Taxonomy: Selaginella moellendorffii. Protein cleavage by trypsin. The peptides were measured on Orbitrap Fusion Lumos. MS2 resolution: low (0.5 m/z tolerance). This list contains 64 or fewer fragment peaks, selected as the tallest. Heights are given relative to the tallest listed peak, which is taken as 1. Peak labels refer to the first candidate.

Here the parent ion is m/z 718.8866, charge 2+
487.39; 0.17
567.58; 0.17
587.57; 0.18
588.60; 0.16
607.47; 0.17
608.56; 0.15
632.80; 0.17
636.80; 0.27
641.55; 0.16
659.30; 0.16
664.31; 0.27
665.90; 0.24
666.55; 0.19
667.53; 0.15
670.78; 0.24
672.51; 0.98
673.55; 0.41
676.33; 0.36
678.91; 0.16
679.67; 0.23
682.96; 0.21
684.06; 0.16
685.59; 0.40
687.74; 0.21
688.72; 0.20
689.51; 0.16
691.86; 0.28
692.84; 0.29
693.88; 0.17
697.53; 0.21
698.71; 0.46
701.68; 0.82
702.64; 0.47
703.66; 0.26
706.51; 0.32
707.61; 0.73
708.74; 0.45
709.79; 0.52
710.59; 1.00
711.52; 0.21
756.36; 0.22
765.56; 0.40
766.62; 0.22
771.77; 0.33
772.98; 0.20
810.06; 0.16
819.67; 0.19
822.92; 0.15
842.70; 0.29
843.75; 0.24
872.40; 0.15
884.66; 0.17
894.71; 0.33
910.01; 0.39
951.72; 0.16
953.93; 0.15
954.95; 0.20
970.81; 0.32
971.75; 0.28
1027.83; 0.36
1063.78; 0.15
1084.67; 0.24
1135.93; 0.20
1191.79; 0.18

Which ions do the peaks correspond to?
* 487.39 = y4
* 567.58 = y10^2+ or a5
* 666.55 = b6
* 672.51 = y6
* 673.55 = y6 isotope
* 709.79 = prec-H2O^2+
* 765.56 = b7
* 766.62 = b7 isotope
* 771.77 = y7
* 842.70 = y8
* 970.81 = y9
* 1063.78 = b10

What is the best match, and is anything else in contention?
VFGYQAVGQLAQR
Certainty: 99%

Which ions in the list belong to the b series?
b6, b7 and b10.

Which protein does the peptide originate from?
FHA domain-containing protein (SELMODRAFT_118632, D8SK23), residues 413 to 425 (not unique: other genes encoding it, 1).